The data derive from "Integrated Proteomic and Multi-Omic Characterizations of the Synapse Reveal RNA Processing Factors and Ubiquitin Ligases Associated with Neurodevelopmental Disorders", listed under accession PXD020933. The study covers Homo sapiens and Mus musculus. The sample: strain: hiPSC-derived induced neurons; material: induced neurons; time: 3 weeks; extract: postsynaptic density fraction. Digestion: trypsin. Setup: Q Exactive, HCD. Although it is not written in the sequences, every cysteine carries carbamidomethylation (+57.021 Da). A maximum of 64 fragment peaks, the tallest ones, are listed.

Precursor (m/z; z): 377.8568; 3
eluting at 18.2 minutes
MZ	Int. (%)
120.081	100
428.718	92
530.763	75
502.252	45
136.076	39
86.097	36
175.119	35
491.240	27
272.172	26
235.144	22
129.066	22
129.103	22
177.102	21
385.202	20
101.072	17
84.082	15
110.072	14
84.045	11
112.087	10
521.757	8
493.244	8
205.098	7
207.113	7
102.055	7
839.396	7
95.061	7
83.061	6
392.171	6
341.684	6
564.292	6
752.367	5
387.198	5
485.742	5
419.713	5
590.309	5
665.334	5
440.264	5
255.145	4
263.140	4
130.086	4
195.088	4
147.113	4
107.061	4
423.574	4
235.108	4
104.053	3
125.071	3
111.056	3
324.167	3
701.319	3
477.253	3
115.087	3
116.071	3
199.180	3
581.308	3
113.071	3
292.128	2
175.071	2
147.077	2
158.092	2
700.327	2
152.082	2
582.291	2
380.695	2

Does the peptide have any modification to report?
Negative.

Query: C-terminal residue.
Arginine, written R.

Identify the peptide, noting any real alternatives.
AGFSSTSYRR
Conf.: 99%

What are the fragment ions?
101.072 → a2
111.056 → b2-H2O
112.087 → imm. R-NH3
120.081 → imm. F
129.066 → b2
136.076 → imm. Y
147.077 → SS-CO internal
158.092 → y1-NH3
175.071 → SS internal
175.119 → y1
177.102 → GF-CO internal
205.098 → GF internal
207.113 → FS-CO internal
235.108 → FS internal
292.128 → GFS internal
341.684 → y5²⁺
385.202 → y6²⁺
419.713 → y7-H2O²⁺
428.718 → y7²⁺
477.253 → y3-NH3
493.244 → y8-H2O²⁺
502.252 → y8²⁺
521.757 → y9-H2O²⁺
530.763 → y9²⁺
564.292 → y4-NH3
665.334 → y5-NH3
752.367 → y6-NH3
839.396 → y7-NH3